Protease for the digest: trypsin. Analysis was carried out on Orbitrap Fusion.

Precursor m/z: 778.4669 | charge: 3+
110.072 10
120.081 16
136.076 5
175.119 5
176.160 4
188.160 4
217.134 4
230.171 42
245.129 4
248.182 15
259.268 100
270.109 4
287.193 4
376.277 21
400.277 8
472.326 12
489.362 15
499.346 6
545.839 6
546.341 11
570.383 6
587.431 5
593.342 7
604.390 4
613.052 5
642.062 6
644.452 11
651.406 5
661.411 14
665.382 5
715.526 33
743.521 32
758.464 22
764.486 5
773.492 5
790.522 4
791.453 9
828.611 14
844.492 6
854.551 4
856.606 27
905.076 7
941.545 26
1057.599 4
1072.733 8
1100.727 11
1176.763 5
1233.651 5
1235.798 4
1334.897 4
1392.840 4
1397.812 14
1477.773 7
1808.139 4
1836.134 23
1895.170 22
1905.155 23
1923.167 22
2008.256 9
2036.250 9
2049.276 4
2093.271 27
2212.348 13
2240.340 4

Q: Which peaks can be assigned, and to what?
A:
ion	m/z
y1	175.119
y4	472.326
y8	844.492
y9	941.545
y11	1233.651
y13	1477.773
b1	587.431
b2	644.452
b3	743.521
b4	856.606
b6	1100.727
b8	1392.840
a3	715.526
a4	828.611
a6	1072.733
immonium F	120.081
immonium Y	136.076
whole tag	230.171

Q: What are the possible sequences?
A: [TMT6plex]-K[TMT6plex]GVIPFYEPGLSDAILR
Reliability: 0.90
Also possible: none in contention
Likely co-fragmented peptide: [TMT6plex]-GLVYEIFQK[TMT6plex], 2+, precursor 777.97. Ions: y1 376.277, b2 400.277, b3 499.346, y3 651.406, y4 764.486, b5 791.453